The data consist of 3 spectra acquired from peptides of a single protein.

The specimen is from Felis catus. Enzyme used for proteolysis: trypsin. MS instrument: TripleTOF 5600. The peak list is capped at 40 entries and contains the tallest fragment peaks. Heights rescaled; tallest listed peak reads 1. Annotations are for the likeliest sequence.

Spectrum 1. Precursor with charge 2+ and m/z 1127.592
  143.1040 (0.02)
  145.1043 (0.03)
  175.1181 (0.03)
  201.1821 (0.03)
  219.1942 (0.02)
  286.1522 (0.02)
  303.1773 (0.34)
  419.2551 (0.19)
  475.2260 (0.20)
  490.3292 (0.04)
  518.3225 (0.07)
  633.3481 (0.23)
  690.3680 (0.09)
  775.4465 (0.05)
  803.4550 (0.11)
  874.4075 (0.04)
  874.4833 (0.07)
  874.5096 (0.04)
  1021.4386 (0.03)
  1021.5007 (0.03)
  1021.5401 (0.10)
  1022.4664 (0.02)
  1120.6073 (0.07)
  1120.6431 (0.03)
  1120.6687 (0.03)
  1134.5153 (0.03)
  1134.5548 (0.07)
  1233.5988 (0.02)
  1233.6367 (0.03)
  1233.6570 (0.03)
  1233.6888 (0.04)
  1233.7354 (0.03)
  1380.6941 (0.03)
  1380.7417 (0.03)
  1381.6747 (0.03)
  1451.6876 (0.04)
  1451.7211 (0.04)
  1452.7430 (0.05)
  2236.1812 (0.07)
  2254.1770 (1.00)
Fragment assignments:
2254.1770	precursor
303.1773	y2
633.3481	b3
475.2260	y4
419.2551	b1
803.4550	b5
690.3680	b4
1134.5548	y10
874.4833	b6
518.3225	b2
874.4075	y8
490.3292	a2
1451.7211	y13
1233.6367	y11
1120.6431	b8
1233.7354	b9
175.1181	y1
1380.6941	y12
286.1522	y2-NH3
Interpretation: [iTRAQ8plex]-NVDGIAFVIFGVQDGDQR (confidence 99%)

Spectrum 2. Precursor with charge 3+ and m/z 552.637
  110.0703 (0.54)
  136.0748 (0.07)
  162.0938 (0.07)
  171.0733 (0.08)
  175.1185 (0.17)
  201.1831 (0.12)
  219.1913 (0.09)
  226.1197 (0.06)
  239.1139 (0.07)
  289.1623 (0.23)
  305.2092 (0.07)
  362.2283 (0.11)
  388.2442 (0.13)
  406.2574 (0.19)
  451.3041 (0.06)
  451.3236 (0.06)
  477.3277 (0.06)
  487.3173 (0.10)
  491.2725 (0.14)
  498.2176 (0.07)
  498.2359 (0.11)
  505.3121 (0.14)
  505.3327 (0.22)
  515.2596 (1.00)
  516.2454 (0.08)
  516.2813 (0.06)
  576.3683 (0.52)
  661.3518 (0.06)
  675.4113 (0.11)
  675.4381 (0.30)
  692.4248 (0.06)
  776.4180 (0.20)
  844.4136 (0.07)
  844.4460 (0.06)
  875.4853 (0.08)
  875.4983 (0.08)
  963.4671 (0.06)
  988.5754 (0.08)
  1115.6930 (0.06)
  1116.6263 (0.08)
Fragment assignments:
515.2596	y4
110.0703	imm(H)
576.3683	b3
675.4381	b4
289.1623	y2
505.3327	b2
406.2574	b1
175.1185	y1
498.2359	y4-NH3
487.3173	b2-H2O
239.1139	internal HT
844.4136	y7
477.3277	a2
963.4671	y8-H2O
Interpretation: [iTRAQ8plex]-TVAVHTLDPENR (confidence 99%)

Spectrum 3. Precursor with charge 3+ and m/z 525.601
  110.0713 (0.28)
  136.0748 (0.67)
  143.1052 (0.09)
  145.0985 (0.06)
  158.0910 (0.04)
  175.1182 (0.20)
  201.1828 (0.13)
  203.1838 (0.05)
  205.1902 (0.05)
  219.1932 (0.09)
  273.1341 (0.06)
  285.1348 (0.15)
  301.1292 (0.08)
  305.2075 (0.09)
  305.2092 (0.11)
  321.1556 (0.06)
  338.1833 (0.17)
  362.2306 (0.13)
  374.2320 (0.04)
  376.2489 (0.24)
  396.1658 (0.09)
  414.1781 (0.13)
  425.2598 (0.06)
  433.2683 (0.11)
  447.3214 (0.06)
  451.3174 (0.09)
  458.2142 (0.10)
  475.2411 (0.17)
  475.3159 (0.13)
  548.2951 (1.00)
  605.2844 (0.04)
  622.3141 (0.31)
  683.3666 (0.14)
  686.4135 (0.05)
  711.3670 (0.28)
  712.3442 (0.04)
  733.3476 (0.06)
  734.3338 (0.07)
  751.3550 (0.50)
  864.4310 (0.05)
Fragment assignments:
548.2951	b3
136.0748	imm(Y)
751.3550	y5
622.3141	y4
711.3670	b4
110.0713	imm(H)
376.2489	b1
175.1182	y1
338.1833	y2
475.2411	y3
285.1348	internal FH
683.3666	a4
414.1781	internal EFH
433.2683	b2
458.2142	y3-NH3
396.1658	internal EFH-H2O
301.1292	internal HY
734.3338	y5-NH3
733.3476	y5-H2O
273.1341	internal HY-CO
321.1556	y2-NH3
864.4310	y6
605.2844	y4-NH3
158.0910	y1-NH3
Interpretation: [iTRAQ8plex]-AGDYIEFHYR (confidence 99%)

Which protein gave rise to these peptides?
Complement C3 (C3, A0ABI8ASK7).